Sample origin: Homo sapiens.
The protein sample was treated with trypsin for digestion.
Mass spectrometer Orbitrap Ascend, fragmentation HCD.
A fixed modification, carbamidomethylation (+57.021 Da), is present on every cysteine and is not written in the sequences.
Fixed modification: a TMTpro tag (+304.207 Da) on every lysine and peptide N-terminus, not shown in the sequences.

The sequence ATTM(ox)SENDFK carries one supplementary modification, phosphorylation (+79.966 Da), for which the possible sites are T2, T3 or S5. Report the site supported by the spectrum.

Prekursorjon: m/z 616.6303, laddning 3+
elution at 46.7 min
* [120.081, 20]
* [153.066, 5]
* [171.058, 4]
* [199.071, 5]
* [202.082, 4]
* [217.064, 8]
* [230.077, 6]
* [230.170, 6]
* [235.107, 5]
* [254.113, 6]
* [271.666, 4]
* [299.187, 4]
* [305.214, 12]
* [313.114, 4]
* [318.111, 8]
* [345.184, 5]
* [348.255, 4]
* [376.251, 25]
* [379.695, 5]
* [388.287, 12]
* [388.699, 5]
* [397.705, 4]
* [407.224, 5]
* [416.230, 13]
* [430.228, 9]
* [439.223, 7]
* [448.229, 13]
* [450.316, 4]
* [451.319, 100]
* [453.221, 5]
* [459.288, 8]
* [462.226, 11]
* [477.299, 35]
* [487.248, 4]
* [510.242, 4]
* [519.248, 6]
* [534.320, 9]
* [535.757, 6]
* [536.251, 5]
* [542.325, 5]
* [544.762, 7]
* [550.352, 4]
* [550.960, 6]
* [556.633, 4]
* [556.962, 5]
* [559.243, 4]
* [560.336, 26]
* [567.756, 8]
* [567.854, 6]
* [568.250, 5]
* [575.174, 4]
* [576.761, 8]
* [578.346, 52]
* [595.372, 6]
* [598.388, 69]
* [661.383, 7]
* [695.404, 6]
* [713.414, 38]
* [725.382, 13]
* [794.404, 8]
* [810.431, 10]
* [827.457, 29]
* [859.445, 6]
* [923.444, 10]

There is a fit between b3 at 578.346 and b4 at 725.382 and S5, and none between b3 at 578.346 and b4 at 725.382 and T3. With the modification on S5 there is a fit to b2 at 477.299, b3 at 578.346 and b4 at 725.382; with it on T2 there is not. S5 is the modified position, so the peptide reads ATTM(ox)S(ph)ENDFK.

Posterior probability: 99%
Fragment matches: {"y1 +K": 451.32, "y2 +F": 598.39, "y3 +D": 713.41, "y4 +N": 827.46, "b1 +A": 376.25, "b2 +T": 477.30, "b3 +T": 578.35, "b4 +M(ox)": 725.38, "y3-H2O": 695.40, "y4-NH3": 810.43, "b2-H2O": 459.29, "b3-H2O": 560.34, "b4-CH4SO": 661.38, "b5-H3PO4": 794.40, "b6-H3PO4": 923.44, "a1": 348.26, "a3": 550.35, "internal-ND-CO": 202.08, "internal-ND": 230.08, "imm(F)": 120.08, "tag ion": 305.21}